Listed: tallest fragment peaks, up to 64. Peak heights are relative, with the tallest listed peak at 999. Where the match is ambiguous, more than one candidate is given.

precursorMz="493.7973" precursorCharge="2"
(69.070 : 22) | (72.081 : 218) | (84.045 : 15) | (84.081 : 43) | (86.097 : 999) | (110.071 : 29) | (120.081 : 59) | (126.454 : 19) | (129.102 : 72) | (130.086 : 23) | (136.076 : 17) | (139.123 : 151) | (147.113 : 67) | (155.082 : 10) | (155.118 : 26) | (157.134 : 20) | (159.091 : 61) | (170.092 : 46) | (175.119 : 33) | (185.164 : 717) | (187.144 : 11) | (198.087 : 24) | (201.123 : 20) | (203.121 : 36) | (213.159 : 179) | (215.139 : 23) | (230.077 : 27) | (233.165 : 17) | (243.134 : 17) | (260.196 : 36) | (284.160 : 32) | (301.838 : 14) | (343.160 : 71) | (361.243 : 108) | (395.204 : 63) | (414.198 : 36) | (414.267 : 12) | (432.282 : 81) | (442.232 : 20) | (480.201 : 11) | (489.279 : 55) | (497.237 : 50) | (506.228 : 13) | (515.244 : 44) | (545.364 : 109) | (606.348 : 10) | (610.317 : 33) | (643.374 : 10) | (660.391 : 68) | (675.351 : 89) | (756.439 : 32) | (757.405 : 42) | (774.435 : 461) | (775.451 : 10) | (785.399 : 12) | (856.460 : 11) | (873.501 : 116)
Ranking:
1) IVNDLATLK (0.99)
Mods: none; Theoretical neutral mass: 985.5808 Da; Precursor mass error: -0.8 ppm; Bond coverage: 8 of 8; Protein match: Sugar phosphate phosphatase (SMACR_08203, A0A8S8ZD29); Position in protein: 57-65; Species: Sordaria macrospora
Labelled peaks:
* 86.097 = imm(L/I)
* 185.164 = a2
* 774.435 = y7
* 72.081 = imm(V)
* 213.159 = b2
* 873.501 = y8
* 545.364 = y5
* 361.243 = y3
* 432.282 = y4
* 129.102 = y1-H2O
* 343.160 = NDL internal
* 660.391 = y6
* 147.113 = y1
* 84.081 = imm(K-NH3)
* 757.405 = y7-NH3
* 260.196 = y2
* 414.198 = NDLA internal
* 230.077 = ND internal
* 215.139 = TL internal
* 130.086 = y1-NH3
* 442.232 = b4
* 414.267 = y4-H2O
* 187.144 = TL-CO internal

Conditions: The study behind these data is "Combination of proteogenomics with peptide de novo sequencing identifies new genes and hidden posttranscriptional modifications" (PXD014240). The biological material was derived from Sordaria macrospora. Recorded for this sample: strain: R19027 (wild type); genotype: wild type; genome: PRJNA391581; material: mycelium; time: 7 days; medium: BMM liquid medium; method: trypsin digestion, pH 8. Proteolytic enzyme: trypsin.